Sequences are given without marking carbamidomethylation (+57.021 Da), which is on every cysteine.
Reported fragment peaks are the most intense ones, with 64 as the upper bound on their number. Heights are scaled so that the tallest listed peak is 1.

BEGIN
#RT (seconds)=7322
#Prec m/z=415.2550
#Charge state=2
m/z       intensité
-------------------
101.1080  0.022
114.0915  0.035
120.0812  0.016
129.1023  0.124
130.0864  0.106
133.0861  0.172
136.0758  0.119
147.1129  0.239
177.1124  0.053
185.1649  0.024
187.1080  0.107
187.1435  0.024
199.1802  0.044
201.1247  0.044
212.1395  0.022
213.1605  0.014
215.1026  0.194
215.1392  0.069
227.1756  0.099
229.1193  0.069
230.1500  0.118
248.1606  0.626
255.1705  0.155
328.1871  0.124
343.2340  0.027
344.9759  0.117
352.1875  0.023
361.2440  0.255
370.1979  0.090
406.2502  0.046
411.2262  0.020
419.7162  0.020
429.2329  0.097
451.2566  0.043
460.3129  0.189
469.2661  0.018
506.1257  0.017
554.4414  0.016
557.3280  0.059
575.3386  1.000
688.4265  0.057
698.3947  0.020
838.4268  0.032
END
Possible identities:
1. [Formyl]-LIDVITK (0.80)
Measured neutral mass: 828.495 Da
Assignments:
imm(K)	101.1080
a1	114.0915
y1-H2O	129.1023
y1-NH3	130.0864
y1	147.1129
internal VI-CO	185.1649
internal DV-CO	187.1080
internal IT-CO	187.1435
internal ID-CO	201.1247
internal VI	213.1605
internal DV	215.1026
internal IT	215.1392
a2	227.1756
internal ID	229.1193
y2-H2O	230.1500
y2	248.1606
b2	255.1705
internal IDV	328.1871
y3-H2O	343.2340
b3-H2O	352.1875
y3	361.2440
b3	370.1979
prec-H2O^2	406.2502
internal DVIT	429.2329
b4-H2O	451.2566
y4	460.3129
b4	469.2661
y5-H2O	557.3280
y5	575.3386
y6	688.4265

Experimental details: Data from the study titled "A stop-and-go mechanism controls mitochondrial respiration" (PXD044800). In terms of species, the sample is from Saccharomyces cerevisiae. Sample details: material: mitochondria. Digestion: trypsin. MS/MS acquired on Orbitrap Exploris 480.